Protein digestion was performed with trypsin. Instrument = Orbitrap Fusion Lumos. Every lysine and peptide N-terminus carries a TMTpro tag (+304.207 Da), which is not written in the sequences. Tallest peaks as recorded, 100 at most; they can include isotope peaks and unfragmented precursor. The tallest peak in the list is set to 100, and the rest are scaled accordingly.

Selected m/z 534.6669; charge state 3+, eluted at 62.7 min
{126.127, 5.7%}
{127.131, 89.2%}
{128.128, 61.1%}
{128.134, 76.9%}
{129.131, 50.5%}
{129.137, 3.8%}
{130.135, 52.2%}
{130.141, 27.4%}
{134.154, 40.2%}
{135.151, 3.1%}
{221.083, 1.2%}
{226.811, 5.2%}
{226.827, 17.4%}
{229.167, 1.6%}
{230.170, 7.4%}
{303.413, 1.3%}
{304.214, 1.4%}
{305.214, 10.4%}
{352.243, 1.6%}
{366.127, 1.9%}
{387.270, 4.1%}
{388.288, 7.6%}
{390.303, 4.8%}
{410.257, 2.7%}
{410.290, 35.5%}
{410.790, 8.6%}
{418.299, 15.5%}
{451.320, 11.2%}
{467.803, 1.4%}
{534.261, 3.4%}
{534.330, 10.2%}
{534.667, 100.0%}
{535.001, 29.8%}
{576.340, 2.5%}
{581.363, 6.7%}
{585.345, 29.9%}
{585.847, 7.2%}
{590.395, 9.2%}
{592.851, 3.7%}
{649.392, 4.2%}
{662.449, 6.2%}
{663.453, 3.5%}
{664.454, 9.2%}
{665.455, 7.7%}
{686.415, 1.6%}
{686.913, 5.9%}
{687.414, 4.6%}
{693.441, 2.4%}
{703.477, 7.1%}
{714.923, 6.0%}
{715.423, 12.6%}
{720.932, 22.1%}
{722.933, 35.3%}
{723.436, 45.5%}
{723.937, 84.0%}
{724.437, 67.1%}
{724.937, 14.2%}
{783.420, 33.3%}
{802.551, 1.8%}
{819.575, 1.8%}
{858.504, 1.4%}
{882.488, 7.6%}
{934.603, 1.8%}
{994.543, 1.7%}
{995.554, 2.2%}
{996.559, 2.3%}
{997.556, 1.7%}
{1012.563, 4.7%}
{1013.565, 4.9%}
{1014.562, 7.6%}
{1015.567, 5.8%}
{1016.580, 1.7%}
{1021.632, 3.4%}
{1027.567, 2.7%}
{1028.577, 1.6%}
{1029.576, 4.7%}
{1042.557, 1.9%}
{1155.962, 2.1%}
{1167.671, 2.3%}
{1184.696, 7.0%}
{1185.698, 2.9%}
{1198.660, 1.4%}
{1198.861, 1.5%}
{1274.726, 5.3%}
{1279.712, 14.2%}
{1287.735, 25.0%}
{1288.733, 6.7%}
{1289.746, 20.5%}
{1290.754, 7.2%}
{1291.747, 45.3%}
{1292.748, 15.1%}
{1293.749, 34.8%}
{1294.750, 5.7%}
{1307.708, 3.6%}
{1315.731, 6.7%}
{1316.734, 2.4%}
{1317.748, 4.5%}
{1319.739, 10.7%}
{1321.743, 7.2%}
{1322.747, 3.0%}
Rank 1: IYSDVLRK
P(correct): 99%
Also possible: nothing close
Mods: only the fixed ones; Elemental formula: C61[13C]14H126N14[15N]4O19; Monoisotopic mass: 1600.9798 Da; Precursor mass error: -0.6 ppm; Share of listed intensity explained: 51%; Backbone bonds with an ion: 7 of 7; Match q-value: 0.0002; Precursor neutral mass: 1600.979 Da; Order not shown by the fragments: none
Ions assigned: reporter ion at 126.127; reporter ion at 127.131; reporter ion at 128.128; reporter ion at 128.134; reporter ion at 129.131; reporter ion at 129.137; reporter ion at 130.135; reporter ion at 130.141; reporter ion at 134.154; reporter ion at 135.151; y2(2+) at 304.214; cleaved tag at 305.214; y3-17(2+) at 352.243; internal YSD at 366.127; a1 at 390.303; y4(2+) at 410.290; y4(2+) isotope at 410.790; b1 at 418.299; y1 at 451.320; y5(2+) at 467.803; prec(3+) at 534.667; prec(3+) isotope at 535.001; b7(2+) at 576.340; b2 at 581.363; y2-17 at 590.395; y7(2+) at 592.851; y3-17 at 703.477; b4 at 783.420; y4-17 at 802.551; y4 at 819.575; b5 at 882.488; y5 at 934.603; y6 at 1021.632; y7-17 at 1167.671; y7 at 1184.696; y7 isotope at 1185.698